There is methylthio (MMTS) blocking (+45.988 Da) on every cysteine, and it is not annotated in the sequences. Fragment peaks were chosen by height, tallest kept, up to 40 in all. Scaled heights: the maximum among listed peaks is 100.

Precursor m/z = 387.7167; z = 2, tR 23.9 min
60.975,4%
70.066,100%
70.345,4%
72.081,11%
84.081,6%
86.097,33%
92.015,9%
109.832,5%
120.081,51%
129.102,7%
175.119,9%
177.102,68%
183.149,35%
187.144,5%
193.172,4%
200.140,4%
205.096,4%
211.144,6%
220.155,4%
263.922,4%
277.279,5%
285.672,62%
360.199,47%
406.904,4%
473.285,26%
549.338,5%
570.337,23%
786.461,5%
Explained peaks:
175.119 → y1
360.199 → y3
473.285 → y4
570.337 → y5
285.672 → y5^2
205.096 → b2
177.102 → a2
183.149 → int. PL-28
211.144 → int. PL
70.066 → immonium P
86.097 → immonium L/I
120.081 → immonium F
Best hit: GFPLGQR
Confidence: 0.99
Mods: none | Mass error: +0.5 ppm | Share of listed intensity explained: 84% | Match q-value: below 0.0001 | Protein: Endocuticle structural glycoprotein SgAbd-2-like (LOC103514153, A0A1S3DGD9)

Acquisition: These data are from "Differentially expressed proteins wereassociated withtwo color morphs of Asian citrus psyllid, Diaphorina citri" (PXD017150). The sample is from Diaphorina citri. Cleaved with trypsin. Tandem mass spectra were obtained on Q Exactive.